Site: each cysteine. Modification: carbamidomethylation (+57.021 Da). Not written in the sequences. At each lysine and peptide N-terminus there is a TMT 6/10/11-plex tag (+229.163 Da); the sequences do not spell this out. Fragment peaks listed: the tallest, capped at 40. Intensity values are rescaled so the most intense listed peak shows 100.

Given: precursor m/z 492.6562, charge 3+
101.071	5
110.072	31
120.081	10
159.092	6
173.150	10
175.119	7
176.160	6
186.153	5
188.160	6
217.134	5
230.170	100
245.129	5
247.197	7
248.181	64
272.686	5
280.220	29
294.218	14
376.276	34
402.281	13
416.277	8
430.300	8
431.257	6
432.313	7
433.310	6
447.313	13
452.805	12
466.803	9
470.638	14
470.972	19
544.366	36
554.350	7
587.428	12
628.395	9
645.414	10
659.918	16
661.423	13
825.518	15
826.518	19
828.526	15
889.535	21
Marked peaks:
imm(F): 120.081
cleaved tag: 230.170
y(3)²⁺: 272.686
b(1)²⁺: 294.218
y(1): 376.276
b(3)²⁺: 416.277
y(2): 447.313
b(4)²⁺: 466.803
y(3): 544.366
b(1): 587.428
y(4): 645.414
y(6): 889.535
First choice: KPFTPAK
Confidence in the match: near certain, 99%
Modifications: only the fixed ones; Chemical formula: C62[13C]12H121N12[15N]3O15; Monoisotopic mass: 1474.9480 Da; Mass error: -0.8 ppm; Source protein: Phenylalanine--tRNA ligase alpha subunit (Farsa, Q8C0C7); Species: Mus musculus; Residues whose order the peaks leave open: P2-F3

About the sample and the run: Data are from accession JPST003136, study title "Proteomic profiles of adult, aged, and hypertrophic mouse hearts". This sample is of Mus musculus origin. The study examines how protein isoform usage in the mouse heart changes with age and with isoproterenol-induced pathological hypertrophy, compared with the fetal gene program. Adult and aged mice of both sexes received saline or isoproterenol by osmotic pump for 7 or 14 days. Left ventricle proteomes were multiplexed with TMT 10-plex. Conditions of this sample: strain: C57BL/6J; material: heart left ventricle. The protein sample was treated with trypsin for digestion. The spectra come from Q Exactive, and fragmentation was by HCD.